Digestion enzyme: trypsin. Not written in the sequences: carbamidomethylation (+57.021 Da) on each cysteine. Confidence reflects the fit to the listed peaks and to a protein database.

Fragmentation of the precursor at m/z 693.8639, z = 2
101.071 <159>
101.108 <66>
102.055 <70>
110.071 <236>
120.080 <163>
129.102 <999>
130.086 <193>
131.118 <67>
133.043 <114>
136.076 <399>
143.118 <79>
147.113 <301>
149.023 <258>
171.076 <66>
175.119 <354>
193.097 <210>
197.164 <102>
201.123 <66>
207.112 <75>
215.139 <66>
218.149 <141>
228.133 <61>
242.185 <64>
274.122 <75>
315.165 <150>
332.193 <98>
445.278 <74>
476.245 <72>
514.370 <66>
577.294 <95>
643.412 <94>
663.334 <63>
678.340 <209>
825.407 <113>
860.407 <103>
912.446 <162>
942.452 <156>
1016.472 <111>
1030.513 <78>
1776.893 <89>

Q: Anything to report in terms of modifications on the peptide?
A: None to report.

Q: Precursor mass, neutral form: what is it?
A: Neutral mass = 2 × (m/z − 1.00728) = 1385.713 Da.

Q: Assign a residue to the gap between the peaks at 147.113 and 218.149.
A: Delta = 71.036; match: alanine (A) (residue mass 71.037).

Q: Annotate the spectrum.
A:
| m/z | ion |
|---|---|
| 129.102 | y1-18 |
| 147.113 | y1 |
| 130.086 | y1-17 |
| 942.452 | b9 |
| 315.165 | y3-17 |
| 218.149 | y2 |
| 860.407 | y8 |
| 332.193 | y3 |
| 1030.513 | y10 |
| 445.278 | y4 |
| 102.055 | immonium E |
| 101.108 | a1 |
| 201.123 | y2-17 |
| 242.185 | b2 |
| 228.133 | GLG internal |

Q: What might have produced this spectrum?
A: KLDGLGENDLNAK
Match probability: 0.99

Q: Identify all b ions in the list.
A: b2 and b9.

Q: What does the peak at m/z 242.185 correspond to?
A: That peak, m/z 242.185, is b2: the first 2 residues (KL), charge 1+.